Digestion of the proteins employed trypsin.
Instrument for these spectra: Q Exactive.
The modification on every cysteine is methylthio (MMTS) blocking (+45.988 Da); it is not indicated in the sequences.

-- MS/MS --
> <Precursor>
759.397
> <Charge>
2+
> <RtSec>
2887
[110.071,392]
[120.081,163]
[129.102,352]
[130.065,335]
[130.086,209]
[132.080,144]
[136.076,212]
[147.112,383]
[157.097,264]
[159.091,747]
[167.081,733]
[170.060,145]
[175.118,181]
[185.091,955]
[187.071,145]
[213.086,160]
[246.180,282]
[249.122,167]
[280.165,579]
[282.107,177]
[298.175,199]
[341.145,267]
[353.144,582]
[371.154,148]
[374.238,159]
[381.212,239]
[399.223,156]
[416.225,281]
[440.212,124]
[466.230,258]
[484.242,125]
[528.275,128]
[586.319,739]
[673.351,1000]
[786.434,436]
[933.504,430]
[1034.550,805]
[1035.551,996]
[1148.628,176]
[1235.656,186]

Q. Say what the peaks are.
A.
mz,ion
147.112,y1 +K
246.180,y2 +V
374.238,y3 +Q
586.319,y5 +PD
673.351,y6 +S
786.434,y7 +I
933.504,y8 +F
1034.550,y9 +T
187.071,b2 +AD
371.154,b4 +PS
484.242,b5 +I
129.102,y1-H2O
130.086,y1-NH3
353.144,b4-H2O
466.230,b5-H2O
157.097,internal-PS-CO
167.081,internal-PS-H2O
185.091,internal-PS
213.086,internal-DP
249.122,internal-TF
280.165,internal-PSI-H2O
298.175,internal-PSI
341.145,internal-PDQ
399.223,internal-PSIT
440.212,internal-PDQV
120.081,imm. F
1035.551,y9 13C

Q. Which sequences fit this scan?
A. ADPSITFISPDQVK
Conf.: 0.99

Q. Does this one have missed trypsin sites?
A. None were missed.